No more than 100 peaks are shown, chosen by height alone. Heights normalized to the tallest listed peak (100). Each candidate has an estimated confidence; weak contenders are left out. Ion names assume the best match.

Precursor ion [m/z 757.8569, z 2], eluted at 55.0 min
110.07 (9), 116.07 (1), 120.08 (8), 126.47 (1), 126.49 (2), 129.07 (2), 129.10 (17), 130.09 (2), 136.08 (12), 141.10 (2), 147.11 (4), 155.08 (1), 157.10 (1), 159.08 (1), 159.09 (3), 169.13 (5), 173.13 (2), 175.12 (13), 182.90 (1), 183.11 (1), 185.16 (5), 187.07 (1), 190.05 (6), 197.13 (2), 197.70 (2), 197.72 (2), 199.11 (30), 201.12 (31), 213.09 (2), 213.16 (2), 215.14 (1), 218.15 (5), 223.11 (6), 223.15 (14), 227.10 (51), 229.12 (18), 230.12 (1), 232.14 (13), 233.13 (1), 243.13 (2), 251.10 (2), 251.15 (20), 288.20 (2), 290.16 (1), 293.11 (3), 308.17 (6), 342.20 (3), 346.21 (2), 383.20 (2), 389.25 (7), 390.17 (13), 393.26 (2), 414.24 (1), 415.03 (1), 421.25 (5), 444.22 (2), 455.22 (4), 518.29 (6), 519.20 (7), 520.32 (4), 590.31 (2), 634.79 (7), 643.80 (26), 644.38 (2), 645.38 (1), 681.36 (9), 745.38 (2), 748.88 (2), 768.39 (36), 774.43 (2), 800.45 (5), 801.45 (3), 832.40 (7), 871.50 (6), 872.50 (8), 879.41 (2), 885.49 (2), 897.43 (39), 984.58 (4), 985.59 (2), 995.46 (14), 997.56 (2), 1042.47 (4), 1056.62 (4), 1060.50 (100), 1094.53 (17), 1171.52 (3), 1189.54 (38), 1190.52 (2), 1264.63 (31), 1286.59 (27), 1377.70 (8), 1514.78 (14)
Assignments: 1060.50 y8, 227.10 internal PE, 897.43 y7, 1189.54 y9, 768.39 y6, 201.12 a2, 199.11 internal PE-CO, 1286.59 y10, 643.80 y10++, 229.12 b2, 390.17 internal PEY, 175.12 y1, 136.08 Imm-Y, 681.36 y5, 389.25 y3, 634.79 y10-H2O++, 518.29 y4, 223.11 internal SY-CO, 455.22 b4, 1171.52 y9-H2O, 293.11 internal EY, 288.20 y2, 197.13 internal TL-H2O, 251.10 internal SY, 215.14 internal TL, 230.12 b2 isotope
Peptide candidates:
1. DLPEYESYETLR: high
Elemental formula: C67H99N15O25; Error: +3.7 ppm; Share of listed intensity explained: 60%; Backbone bonds with an ion: 10 of 11; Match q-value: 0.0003; Species: Sordaria macrospora; Peptide ends: one end was not made by the enzyme

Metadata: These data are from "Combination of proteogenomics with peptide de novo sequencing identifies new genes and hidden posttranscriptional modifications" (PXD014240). The sample analysed here came from Sordaria macrospora. The protein sample was treated with trypsin for digestion.